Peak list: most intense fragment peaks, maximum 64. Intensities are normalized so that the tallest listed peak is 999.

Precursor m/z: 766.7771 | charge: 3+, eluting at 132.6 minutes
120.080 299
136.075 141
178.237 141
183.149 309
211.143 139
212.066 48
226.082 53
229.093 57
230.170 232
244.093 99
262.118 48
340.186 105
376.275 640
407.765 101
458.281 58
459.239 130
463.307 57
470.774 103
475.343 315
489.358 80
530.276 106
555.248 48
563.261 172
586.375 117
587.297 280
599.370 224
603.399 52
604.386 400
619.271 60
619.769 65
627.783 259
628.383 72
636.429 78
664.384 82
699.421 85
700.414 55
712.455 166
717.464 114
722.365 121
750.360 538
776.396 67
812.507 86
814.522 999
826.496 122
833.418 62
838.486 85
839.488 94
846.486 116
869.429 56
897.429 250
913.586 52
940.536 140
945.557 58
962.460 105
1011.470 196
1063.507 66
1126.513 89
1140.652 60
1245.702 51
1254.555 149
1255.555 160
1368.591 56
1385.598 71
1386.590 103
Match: [+229.1629]-ALNALNNLSVNVENQVK[+229.1629] [high]
Molecular formula: C94[13C]8H174N26[15N]2O31; Calculated monoisotopic mass: 2297.3109 Da; Mass error: -0.6 ppm; Intensity explained: 25%; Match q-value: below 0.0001; Species: Felis catus; Measured neutral mass: 2297.309 Da
Ions assigned:
230.170,cleaved tag
376.275,y1
475.343,y2
586.375,y3-NH3
599.370,b4
603.399,y3
700.414,y4-NH3
712.455,b5
826.496,b6
846.486,y5
940.536,b7
945.557,y6
1140.652,b9
1245.702,y9

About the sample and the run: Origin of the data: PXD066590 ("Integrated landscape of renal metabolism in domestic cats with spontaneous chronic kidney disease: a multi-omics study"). Organism: Felis catus. Conditions of this sample: material: kidney cortex. The digestion used trypsin. Acquired on Orbitrap Fusion Lumos.